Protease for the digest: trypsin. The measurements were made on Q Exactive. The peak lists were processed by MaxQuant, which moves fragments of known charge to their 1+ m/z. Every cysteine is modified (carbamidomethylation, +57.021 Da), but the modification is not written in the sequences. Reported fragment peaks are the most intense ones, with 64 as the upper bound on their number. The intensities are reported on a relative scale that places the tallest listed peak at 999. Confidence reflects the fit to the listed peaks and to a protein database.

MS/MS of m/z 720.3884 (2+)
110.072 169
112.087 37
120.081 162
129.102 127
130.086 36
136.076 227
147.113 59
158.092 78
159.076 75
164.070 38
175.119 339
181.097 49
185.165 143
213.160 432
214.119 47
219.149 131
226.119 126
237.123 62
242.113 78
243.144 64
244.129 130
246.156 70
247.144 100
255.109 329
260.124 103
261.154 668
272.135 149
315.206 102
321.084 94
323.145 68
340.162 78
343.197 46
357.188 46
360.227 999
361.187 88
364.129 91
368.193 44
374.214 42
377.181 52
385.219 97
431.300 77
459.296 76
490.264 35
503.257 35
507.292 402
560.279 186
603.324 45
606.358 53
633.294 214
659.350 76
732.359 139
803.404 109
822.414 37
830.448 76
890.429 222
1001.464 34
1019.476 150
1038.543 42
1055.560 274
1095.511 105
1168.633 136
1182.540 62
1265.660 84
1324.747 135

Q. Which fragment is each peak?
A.
y1: 175.12
b2-NH3: 255.11
y9: 1055.56
b2: 272.14
y10: 1168.63
y11: 1324.75
b3: 385.22
b11: 1265.66
int. PQN: 340.16
y1-NH3: 158.09
y7: 830.45
y3-NH3: 357.19
int. LTQ: 343.20
y5: 603.32
b3-NH3: 368.19
y3: 374.21
imm(R-NH3): 112.09

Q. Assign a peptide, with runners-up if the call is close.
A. DRLPQNLTQAQR (prob. 0.98)

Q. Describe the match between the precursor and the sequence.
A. Computed m/z 720.3893, giving -1.3 ppm error.

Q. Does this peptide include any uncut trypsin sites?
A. Yes, 1: after R2.